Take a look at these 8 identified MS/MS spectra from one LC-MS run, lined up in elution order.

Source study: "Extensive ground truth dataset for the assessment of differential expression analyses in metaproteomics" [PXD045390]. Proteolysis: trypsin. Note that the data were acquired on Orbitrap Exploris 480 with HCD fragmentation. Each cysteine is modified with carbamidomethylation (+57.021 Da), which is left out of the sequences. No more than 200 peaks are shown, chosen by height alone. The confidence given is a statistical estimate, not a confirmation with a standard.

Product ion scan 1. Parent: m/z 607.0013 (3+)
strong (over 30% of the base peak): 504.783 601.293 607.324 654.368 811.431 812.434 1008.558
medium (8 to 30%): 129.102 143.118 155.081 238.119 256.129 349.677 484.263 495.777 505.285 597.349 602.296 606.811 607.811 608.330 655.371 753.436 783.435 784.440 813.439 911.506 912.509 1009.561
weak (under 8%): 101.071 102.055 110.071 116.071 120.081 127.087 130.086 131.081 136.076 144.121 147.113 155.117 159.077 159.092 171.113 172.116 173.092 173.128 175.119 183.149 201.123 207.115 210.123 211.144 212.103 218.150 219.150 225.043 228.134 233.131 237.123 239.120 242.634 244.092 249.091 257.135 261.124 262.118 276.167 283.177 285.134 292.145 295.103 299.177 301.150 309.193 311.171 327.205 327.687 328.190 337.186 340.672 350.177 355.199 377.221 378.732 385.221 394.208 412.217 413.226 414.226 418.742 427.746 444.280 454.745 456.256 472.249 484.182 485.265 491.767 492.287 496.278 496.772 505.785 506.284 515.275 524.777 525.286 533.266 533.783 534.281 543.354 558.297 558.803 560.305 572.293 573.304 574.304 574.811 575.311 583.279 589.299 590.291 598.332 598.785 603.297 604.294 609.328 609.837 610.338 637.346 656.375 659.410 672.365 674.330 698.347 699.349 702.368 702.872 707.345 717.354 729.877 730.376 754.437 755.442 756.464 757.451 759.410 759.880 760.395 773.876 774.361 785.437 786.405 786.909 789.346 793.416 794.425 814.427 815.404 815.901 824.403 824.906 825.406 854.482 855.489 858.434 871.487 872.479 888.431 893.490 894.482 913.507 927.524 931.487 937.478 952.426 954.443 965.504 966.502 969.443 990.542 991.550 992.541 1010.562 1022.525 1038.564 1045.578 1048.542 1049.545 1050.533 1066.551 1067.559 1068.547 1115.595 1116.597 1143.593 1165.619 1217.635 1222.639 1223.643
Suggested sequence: RLDSEPLPGTVGIAHTR, probability 99%
Precursor error: +4.0 ppm | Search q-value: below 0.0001
Identified fragments:
- Imm-E, 102.055
- Imm-H, 110.071
- b2-NH3 2+, 127.087
- int GT-CO, 131.081
- int GI-CO, 143.118
- int GI-CO 13C, 144.121
- int PG, 155.081
- int GT, 159.077
- int GI, 171.113
- int GI 13C, 172.116
- int TV-CO, 173.128
- y1, 175.119
- int PL-CO, 183.149
- int TV, 201.123
- y3 2+, 207.115
- int PL, 211.144
- int PGT-H2O, 238.119
- int PGT-H2O 13C, 239.120
- y4 2+, 242.634
- int PGT, 256.129
- int PGT 13C, 257.135
- y2, 276.167
- b5-H2O 2+, 292.145
- y5 2+, 299.177
- b5 2+, 301.150
- y6 2+, 327.687
- y6 2+ 13C, 328.190
- b6-H2O 2+, 340.672
- b6 2+, 349.677
- b6 2+ 13C, 350.177
- int PGTV, 355.199
- y7 2+, 377.221
- b3, 385.221
- int PGTVG, 412.217
- y3, 413.226
- y3 13C, 414.226
- y8-H2O 2+, 418.742
- y8 2+, 427.746
- b8 2+, 454.745
- y9 2+, 456.256
- b4, 472.249
- y4, 484.263
- y4 13C, 485.265
- y10-H2O 2+, 495.777
- y10-H2O 2+ 13C, 496.278
- y10 2+, 504.783
- y10 2+ 13C, 505.285
- y10 2+ 13C2, 505.785
- y10 2+ 13C3, 506.284
- b10-H2O 2+, 524.777
- b10 2+, 533.783
- b10 2+ 13C, 534.281
- b5-H2O, 583.279
- y5, 597.349
- b5, 601.293
- b5 13C, 602.296
- b5 13C2, 603.297
- y6-NH3, 637.346
- y6, 654.368
- y6 13C, 655.371
- y6 13C2, 656.375
- b6, 698.347
- b6 13C, 699.349
- y7, 753.436
- y7 13C, 754.437
- y7 13C2, 755.442
- a7, 783.435
- a7 13C, 784.440
- a7 13C2, 785.437
- b7-H2O, 793.416
- b7-H2O 13C, 794.425
- b7, 811.431
- b7 13C, 812.434
- b7 13C2, 813.439
- b16-NH3 2+, 814.427
- y8, 854.482
- y8 13C, 855.489
- y9-H2O, 893.490
- y9-NH3, 894.482
- y9, 911.506
- y9 13C, 912.509
- y9 13C2, 913.507
- b9, 965.504
- b9 13C, 966.502
- y10-H2O, 990.542
- y10-H2O 13C, 991.550
- y10, 1008.558
- y10 13C, 1009.561
- y10 13C2, 1010.562
- a10, 1038.564
- b10-H2O, 1048.542
- b10-H2O 13C, 1049.545
- b10, 1066.551
- b10 13C, 1067.559
- b11, 1165.619
- b12, 1222.639
- b12 13C, 1223.643

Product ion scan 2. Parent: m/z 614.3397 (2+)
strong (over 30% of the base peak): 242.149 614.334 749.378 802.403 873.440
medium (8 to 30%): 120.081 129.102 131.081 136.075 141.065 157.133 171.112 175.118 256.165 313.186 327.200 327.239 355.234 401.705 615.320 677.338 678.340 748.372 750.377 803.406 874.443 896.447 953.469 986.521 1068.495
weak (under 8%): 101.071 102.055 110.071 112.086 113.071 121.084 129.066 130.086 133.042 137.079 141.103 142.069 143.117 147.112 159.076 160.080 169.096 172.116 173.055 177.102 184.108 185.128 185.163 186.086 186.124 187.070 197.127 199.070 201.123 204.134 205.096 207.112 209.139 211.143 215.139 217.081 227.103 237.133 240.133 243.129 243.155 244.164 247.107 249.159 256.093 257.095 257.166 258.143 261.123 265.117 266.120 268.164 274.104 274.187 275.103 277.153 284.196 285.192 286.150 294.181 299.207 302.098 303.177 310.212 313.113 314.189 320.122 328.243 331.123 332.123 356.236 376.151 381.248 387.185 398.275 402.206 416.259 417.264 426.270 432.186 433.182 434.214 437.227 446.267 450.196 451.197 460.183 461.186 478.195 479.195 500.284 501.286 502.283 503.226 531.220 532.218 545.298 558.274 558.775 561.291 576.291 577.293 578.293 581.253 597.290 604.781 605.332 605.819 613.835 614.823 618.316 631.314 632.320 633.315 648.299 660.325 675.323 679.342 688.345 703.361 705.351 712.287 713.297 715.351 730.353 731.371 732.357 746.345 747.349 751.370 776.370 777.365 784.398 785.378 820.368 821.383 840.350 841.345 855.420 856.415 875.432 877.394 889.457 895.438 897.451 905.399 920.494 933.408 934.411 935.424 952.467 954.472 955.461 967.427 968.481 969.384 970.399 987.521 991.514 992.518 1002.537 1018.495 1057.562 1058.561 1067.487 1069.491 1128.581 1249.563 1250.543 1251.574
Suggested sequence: VAAIAPSGDSLAR, probability 99%
Precursor error: +2.4 ppm | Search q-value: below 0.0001
Identified fragments:
- Imm-R-NH3, 112.086
- int AP-CO, 141.103
- a2, 143.117
- int AI-CO, 157.133
- int AP, 169.096
- b2, 171.112
- b2 13C, 172.116
- int GD, 173.055
- y1, 175.118
- int AI, 185.128
- int SL, 201.123
- b3, 242.149
- b3 13C, 243.155
- int AAI, 256.165
- int AAI 13C, 257.166
- int AAIA, 327.200
- a4, 327.239
- a4 13C, 328.243
- b4, 355.234
- b4 13C, 356.236
- int DSLA, 387.185
- a5, 398.275
- y8 2+, 401.705
- y8 2+ 13C, 402.206
- b5, 426.270
- y9 2+, 437.227
- y4, 446.267
- parent-H2O 2+, 605.332
- parent-NH3 2+, 605.819
- parent 2+, 614.334
- y6, 618.316
- y7, 705.351
- y8-H2O, 784.398
- y8-NH3, 785.378
- y8, 802.403
- y8 13C, 803.406
- y9, 873.440
- y9 13C, 874.443
- y10, 986.521
- y10 13C, 987.521
- y11, 1057.562
- y11 13C, 1058.561
Probable co-eluting peptide: GTDGFATCLQR (2+, m/z 613.29): b2 159.076, b3 274.104, y2 303.177, b4 331.123, y3 416.259, b5 478.195, y4 576.291, y5 677.338, y6 748.372, y7 895.438, y8 952.467, y9 1067.487

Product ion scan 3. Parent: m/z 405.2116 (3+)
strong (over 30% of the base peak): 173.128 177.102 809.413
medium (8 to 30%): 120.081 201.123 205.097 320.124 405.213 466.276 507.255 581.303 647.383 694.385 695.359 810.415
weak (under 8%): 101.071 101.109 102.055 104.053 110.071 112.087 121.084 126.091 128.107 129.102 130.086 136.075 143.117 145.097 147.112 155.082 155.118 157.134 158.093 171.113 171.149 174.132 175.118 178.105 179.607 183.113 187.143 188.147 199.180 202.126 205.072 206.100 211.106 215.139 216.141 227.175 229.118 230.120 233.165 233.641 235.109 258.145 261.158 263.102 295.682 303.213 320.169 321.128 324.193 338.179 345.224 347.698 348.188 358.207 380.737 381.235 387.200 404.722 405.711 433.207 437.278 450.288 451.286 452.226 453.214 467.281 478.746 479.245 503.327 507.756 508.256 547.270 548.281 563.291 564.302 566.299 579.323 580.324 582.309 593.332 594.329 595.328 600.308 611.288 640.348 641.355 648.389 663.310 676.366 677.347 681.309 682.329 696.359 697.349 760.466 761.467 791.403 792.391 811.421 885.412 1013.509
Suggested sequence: SLGFDIDYRK, probability 99%
Precursor error: -0.8 ppm | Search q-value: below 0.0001
Identified fragments:
- Imm-R-NH3, 112.087
- Imm-F, 120.081
- Imm-F 13C, 121.084
- y1-H2O, 129.102
- y1-NH3, 130.086
- Imm-Y, 136.075
- int LG-CO, 143.117
- y1, 147.112
- int LG, 171.113
- a2, 173.128
- a2 13C, 174.132
- int GF-CO, 177.102
- int GF-CO 13C, 178.105
- b2-H2O, 183.113
- b2, 201.123
- b2 13C, 202.126
- int GF, 205.097
- int GF 13C, 206.100
- int DI, 229.118
- int DI 13C, 230.120
- y3 2+, 233.641
- int FD-CO, 235.109
- b3, 258.145
- int FD, 263.102
- y2, 303.213
- int GFD, 320.124
- int YR, 320.169
- int GFD 13C, 321.128
- y5 2+, 347.698
- b4-H2O, 387.200
- parent 3+, 405.213
- int LGFD, 433.207
- y3, 466.276
- y3 13C, 467.281
- y7 2+, 478.746
- y7 2+ 13C, 479.245
- y8 2+, 507.255
- y8 2+ 13C, 507.756
- y8 2+ 13C2, 508.256
- int IDYR, 548.281
- y4-H2O, 563.291
- y4, 581.303
- y4 13C, 582.309
- y5, 694.385
- y6-H2O, 791.403
- y6-NH3, 792.391
- y6, 809.413
- y6 13C, 810.415
- y6 13C2, 811.421
- y8, 1013.509

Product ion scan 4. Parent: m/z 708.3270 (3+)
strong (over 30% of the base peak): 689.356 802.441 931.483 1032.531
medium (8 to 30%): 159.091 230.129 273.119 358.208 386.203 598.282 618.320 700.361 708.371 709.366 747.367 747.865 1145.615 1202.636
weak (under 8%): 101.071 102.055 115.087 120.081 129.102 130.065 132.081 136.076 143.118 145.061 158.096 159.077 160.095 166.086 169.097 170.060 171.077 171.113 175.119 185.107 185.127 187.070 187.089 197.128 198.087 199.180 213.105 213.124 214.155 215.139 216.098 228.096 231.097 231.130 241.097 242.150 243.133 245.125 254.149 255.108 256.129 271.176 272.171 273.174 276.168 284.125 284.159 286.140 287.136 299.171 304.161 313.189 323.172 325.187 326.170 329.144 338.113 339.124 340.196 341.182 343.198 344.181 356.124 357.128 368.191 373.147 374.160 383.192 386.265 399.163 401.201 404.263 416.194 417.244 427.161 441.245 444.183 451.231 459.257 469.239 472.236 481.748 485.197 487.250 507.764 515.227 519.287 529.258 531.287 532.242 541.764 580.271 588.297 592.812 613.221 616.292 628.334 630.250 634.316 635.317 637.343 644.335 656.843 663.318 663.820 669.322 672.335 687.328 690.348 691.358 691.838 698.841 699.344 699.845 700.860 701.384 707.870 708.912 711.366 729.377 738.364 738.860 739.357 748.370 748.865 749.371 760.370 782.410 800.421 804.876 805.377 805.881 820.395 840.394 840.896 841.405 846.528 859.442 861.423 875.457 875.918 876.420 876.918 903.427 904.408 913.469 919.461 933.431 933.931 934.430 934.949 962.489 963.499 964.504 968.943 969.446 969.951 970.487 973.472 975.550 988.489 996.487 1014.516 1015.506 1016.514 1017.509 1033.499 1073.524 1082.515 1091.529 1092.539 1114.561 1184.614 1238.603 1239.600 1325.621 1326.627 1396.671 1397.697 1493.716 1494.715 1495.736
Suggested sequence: WADAADPASFESQIDDKTR, probability 99%
Precursor error: -0.5 ppm | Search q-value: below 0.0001
Identified fragments:
- Imm-Q, 101.071
- Imm-E, 102.055
- Imm-F, 120.081
- Imm-W, 159.091
- Imm-W 13C, 160.095
- y1, 175.119
- a2, 230.129
- a2 13C, 231.130
- y2, 276.168
- b3, 373.147
- y3, 404.263
- a4, 416.194
- b4, 444.183
- y8 2+, 481.748
- b5, 515.227
- y4, 519.287
- y5-H2O, 616.292
- b6, 630.250
- y5, 634.316
- y5 13C, 635.317
- y11 2+, 663.318
- y11 2+ 13C, 663.820
- y12 2+, 698.841
- y6-H2O, 729.377
- y13-H2O 2+, 738.364
- y13-H2O 2+ 13C, 738.860
- y13-H2O 2+ 13C2, 739.357
- y13 2+, 747.367
- y13 2+ 13C, 747.865
- y13 2+ 13C2, 748.370
- y14 2+, 804.876
- y14 2+ 13C, 805.377
- y14 2+ 13C2, 805.881
- y15 2+, 840.394
- y15 2+ 13C, 840.896
- y15 2+ 13C2, 841.405
- y7, 875.457
- y16 2+, 875.918
- y16 2+ 13C, 876.420
- y16 2+ 13C2, 876.918
- y17 2+, 933.431
- y17 2+ 13C, 933.931
- y17 2+ 13C2, 934.430
- y8, 962.489
- y8 13C, 963.499
- y8 13C2, 964.504
- y18 2+, 968.943
- y18 2+ 13C, 969.446
- y18 2+ 13C2, 969.951
- y9-H2O, 1073.524
- y9, 1091.529
- y9 13C, 1092.539
- y10, 1238.603
- y10 13C, 1239.600
- y11, 1325.621
- y11 13C, 1326.627
- y12, 1396.671
- y13, 1493.716
- y13 13C, 1494.715

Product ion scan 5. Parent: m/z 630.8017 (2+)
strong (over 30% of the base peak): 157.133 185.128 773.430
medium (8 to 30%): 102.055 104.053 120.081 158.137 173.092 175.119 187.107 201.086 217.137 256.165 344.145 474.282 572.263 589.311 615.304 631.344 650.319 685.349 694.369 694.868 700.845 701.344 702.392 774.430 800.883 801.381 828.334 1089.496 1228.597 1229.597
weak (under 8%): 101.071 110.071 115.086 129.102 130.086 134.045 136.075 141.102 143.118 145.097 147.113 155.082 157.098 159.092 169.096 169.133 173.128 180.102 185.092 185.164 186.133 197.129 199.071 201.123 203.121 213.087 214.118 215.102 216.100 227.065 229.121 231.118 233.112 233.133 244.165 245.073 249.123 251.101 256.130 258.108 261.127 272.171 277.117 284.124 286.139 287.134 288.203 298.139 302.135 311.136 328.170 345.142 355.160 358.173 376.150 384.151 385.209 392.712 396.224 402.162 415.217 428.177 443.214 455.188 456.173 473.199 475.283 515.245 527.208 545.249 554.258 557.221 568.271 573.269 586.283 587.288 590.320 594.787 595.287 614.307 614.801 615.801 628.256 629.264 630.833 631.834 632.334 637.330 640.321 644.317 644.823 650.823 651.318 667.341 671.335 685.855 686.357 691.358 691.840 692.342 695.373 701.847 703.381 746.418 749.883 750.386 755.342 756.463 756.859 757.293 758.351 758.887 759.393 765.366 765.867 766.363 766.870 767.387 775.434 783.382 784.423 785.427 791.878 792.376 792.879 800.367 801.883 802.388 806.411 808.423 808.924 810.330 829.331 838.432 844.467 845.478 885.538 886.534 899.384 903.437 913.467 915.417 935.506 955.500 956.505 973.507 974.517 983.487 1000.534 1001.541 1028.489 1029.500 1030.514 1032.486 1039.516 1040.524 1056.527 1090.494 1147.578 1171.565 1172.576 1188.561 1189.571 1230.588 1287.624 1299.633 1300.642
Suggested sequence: ISGAADAVVEDVD, probability 90%
Precursor error: +0.6 ppm | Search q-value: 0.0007
Identified fragments:
- Imm-E, 102.055
- y1, 134.045
- a2, 173.128
- b2, 201.123
- y2-H2O, 215.102
- y2, 233.112
- b6, 515.245
- b7-H2O, 568.271
- b7, 586.283
- b7 13C, 587.288
- b8-H2O, 667.341
- b8, 685.349
- b8 13C, 686.357
- b9, 784.423
- b9 13C, 785.427
- b10, 913.467
- b11, 1028.489
- b11 13C, 1029.500
Probable co-eluting peptide: M(ox)LDPMVVGEEHYEVAR (3+, m/z 630.96): y1 175.119, b2 261.127, y5 637.330, b7 802.388, y7 903.437, y9 1089.496, y10 1188.561, y11 1287.624

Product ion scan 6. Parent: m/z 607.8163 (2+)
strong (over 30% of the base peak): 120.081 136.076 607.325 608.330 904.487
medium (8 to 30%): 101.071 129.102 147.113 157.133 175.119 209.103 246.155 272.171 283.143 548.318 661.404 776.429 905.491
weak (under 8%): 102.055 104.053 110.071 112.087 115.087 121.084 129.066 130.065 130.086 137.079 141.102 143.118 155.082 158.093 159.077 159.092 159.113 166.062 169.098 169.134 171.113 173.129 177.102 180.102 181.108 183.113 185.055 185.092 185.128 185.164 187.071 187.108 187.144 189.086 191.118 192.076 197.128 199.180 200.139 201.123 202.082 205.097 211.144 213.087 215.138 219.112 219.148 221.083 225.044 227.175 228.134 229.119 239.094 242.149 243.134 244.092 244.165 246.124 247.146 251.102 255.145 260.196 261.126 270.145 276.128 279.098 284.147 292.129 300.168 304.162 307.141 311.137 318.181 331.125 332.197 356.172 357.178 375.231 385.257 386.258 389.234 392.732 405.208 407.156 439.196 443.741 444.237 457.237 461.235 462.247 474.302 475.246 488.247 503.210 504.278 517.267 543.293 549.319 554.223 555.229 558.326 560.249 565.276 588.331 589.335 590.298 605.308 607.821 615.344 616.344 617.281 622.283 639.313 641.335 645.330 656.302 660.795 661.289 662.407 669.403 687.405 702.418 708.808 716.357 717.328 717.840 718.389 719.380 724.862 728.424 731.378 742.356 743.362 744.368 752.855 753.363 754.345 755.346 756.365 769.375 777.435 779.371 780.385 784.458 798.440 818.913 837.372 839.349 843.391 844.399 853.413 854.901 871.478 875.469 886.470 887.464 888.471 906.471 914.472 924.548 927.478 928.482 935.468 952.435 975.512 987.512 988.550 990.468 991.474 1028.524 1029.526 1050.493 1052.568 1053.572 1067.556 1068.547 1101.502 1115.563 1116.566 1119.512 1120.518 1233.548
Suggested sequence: FYQDIYLPR, probability 99%
Precursor error: +4.0 ppm | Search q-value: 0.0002
Identified fragments:
- Imm-Q, 101.071
- Imm-R-NH3, 112.087
- Imm-F, 120.081
- Imm-F 13C, 121.084
- Imm-Y, 136.076
- Imm-Y 13C, 137.079
- y1-NH3, 158.093
- y1, 175.119
- int DI-CO, 201.123
- int LP, 211.144
- int DI, 229.119
- int QD, 244.092
- y2-NH3, 255.145
- y2, 272.171
- a2, 283.143
- a2 13C, 284.147
- int YQ, 292.129
- b2, 311.137
- int QDI, 357.178
- y3, 385.257
- y3 13C, 386.258
- int YQD, 407.156
- b3, 439.196
- y7-H2O 2+, 443.741
- y4, 548.318
- y4 13C, 549.319
- b4, 554.223
- b4 13C, 555.229
- y5, 661.404
- y5 13C, 662.407
- y6, 776.429
- y6 13C, 777.435
- y7-H2O, 886.470
- y7-NH3, 887.464
- y7-NH3 13C, 888.471
- y7, 904.487
- y7 13C, 905.491
- y8, 1067.556
Probable co-eluting peptide: IGFALSNEFSDHVTER (3+, m/z 607.97): b2 171.113, y2 304.162, b3 318.181, y3 405.208, y4 504.278, b6 589.335, y5 641.335, y6 756.365, y7 843.391, y8 990.468, y9 1119.512, y10 1233.548

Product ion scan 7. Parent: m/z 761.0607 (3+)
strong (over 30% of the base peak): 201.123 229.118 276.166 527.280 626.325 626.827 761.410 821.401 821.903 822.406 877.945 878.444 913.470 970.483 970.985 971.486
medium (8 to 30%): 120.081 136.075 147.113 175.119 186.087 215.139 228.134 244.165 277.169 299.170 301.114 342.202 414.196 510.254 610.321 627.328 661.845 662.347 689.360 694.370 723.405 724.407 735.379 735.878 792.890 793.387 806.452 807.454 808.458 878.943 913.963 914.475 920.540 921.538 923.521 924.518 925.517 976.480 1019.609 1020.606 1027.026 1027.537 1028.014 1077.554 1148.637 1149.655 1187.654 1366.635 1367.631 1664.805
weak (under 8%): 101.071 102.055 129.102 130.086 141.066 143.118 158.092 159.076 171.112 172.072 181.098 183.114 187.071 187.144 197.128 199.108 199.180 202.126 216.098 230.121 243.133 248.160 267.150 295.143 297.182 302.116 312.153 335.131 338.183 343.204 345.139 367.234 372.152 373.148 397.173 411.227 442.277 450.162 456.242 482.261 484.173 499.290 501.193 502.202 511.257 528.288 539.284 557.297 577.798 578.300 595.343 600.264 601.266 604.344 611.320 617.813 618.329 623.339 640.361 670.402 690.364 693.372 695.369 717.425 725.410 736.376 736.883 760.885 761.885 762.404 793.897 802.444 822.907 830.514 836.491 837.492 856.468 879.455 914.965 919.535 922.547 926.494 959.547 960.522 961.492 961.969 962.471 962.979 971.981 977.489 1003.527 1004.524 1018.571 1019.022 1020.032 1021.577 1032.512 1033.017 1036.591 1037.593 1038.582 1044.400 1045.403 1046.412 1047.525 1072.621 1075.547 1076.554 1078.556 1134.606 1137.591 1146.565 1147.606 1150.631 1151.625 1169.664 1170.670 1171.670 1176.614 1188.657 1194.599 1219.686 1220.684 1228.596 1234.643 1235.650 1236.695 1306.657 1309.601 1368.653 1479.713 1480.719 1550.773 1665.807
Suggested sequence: DLINALGDFAPPPRDQVADTR, probability 99%
Precursor error: +4.6 ppm | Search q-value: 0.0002
Identified fragments:
- Imm-Q, 101.071
- Imm-F, 120.081
- int LG-CO, 143.118
- y1-NH3, 158.092
- int LG, 171.112
- y1, 175.119
- int NA, 186.087
- a2, 201.123
- a2 13C, 202.126
- int IN, 228.134
- b2, 229.118
- b2 13C, 230.121
- y2, 276.166
- y2 13C, 277.169
- int INA, 299.170
- b3, 342.202
- b3 13C, 343.204
- int DQVA, 414.196
- b4, 456.242
- a5, 499.290
- b5-NH3, 510.254
- b5-NH3 13C, 511.257
- b5, 527.280
- b5 13C, 528.288
- y10 2+, 577.798
- y10 2+ 13C, 578.300
- y11-NH3 2+, 617.813
- b6-NH3, 623.339
- y11 2+, 626.325
- y11 2+ 13C, 626.827
- y11 2+ 13C2, 627.328
- b6, 640.361
- y12 2+, 661.845
- y12 2+ 13C, 662.347
- y6, 689.360
- y6 13C, 690.364
- y13 2+, 735.379
- y13 2+ 13C, 735.878
- y13 2+ 13C2, 736.376
- y13 2+ 13C3, 736.883
- y14 2+, 792.890
- y14 2+ 13C, 793.387
- y15 2+, 821.401
- y15 2+ 13C, 821.903
- y15 2+ 13C2, 822.406
- y15 2+ 13C3, 822.907
- y16 2+, 877.945
- y16 2+ 13C, 878.444
- y16 2+ 13C2, 878.943
- y17 2+, 913.470
- y18-NH3 2+, 961.969
- y18-NH3 2+ 13C, 962.471
- y18-NH3 2+ 13C2, 962.979
- y18 2+, 970.483
- y18 2+ 13C, 970.985
- y18 2+ 13C2, 971.486
- y18 2+ 13C3, 971.981
- y19 2+, 1027.026
Probable co-eluting peptide: ADDNNSNGAANPTLSILAQYTK (3+, m/z 760.04): y1 147.113, b2 187.071, y2 248.160, y4 539.284, y5 610.321, y6 723.405, y7 836.491, y8 923.521, b11 1044.400

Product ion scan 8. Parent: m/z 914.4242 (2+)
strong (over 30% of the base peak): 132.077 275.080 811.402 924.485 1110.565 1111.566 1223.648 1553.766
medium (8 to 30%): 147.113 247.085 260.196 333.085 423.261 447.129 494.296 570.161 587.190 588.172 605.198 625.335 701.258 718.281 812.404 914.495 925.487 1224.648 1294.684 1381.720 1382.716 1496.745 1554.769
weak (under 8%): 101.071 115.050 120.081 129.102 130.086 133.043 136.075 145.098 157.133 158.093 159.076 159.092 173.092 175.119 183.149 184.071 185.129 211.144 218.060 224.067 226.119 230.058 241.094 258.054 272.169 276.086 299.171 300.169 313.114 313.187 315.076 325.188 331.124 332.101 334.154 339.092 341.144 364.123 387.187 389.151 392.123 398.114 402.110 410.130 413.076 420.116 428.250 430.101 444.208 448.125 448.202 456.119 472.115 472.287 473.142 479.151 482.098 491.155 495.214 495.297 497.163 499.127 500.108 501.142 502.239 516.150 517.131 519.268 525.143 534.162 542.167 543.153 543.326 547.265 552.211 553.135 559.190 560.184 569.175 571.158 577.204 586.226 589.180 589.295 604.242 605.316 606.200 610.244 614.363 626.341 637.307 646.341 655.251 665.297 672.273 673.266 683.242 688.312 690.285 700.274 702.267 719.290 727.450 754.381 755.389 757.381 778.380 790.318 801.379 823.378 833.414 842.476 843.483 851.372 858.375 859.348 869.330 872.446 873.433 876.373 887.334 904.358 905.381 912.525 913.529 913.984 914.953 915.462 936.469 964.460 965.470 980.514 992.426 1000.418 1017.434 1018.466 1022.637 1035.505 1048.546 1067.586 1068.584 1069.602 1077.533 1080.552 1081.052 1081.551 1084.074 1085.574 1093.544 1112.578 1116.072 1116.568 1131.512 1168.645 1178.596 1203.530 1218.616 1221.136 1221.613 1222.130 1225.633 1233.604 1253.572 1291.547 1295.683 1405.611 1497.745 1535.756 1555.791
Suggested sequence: NCGDSAIWLGEMAYLK, probability 99%
Precursor error: +0.4 ppm | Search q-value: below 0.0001
Identified fragments:
- y1-H2O, 129.102
- y1-NH3, 130.086
- Imm-C(cam), 133.043
- Imm-Y, 136.075
- y1, 147.113
- int AI-CO, 157.133
- int SA, 159.076
- Imm-W, 159.092
- int AI, 185.129
- int CG, 218.060
- a2, 247.085
- b2-NH3, 258.054
- y2, 260.196
- b2, 275.080
- b2 13C, 276.086
- int IW, 300.169
- b3-NH3, 315.076
- int GDSA, 331.124
- b3, 332.101
- int CGD, 333.085
- int DSAI, 387.187
- int GEMA, 389.151
- int CGDS, 420.116
- y3, 423.261
- b4-NH3, 430.101
- b4, 447.129
- y4, 494.296
- y4 13C, 495.297
- b5-H2O, 516.150
- b5-NH3, 517.131
- b5, 534.162
- a6, 577.204
- b6-H2O, 587.190
- b6-NH3, 588.172
- b6-NH3 13C, 589.180
- b6, 605.198
- b6 13C, 606.200
- y5, 625.335
- y5 13C, 626.341
- a7, 690.285
- b7-H2O, 700.274
- b7-NH3, 701.258
- b7-NH3 13C, 702.267
- b7, 718.281
- b7 13C, 719.290
- y6, 754.381
- y6 13C, 755.389
- y7, 811.402
- y7 13C, 812.404
- b8-NH3, 887.334
- b8, 904.358
- y8, 924.485
- y8 13C, 925.487
- b9-NH3, 1000.418
- y9-NH3, 1093.544
- y9, 1110.565
- y9 13C, 1111.566
- y9 13C2, 1112.578
- y10, 1223.648
- y10 13C, 1224.648
- y11, 1294.684
- y11 13C, 1295.683
- y12, 1381.720
- y12 13C, 1382.716
- y13, 1496.745
- y13 13C, 1497.745
- y14-H2O, 1535.756
- y14, 1553.766
- y14 13C, 1554.769
Probable co-eluting peptide: TAQPIITFHDGHSIPQVGLGVWQTPQDIAAPTVR (4+, m/z 913.48): b2 173.092, y1 175.119, y4 472.287, y5 543.326, y6 614.363, y7 727.450, y8 842.476, y10 1067.586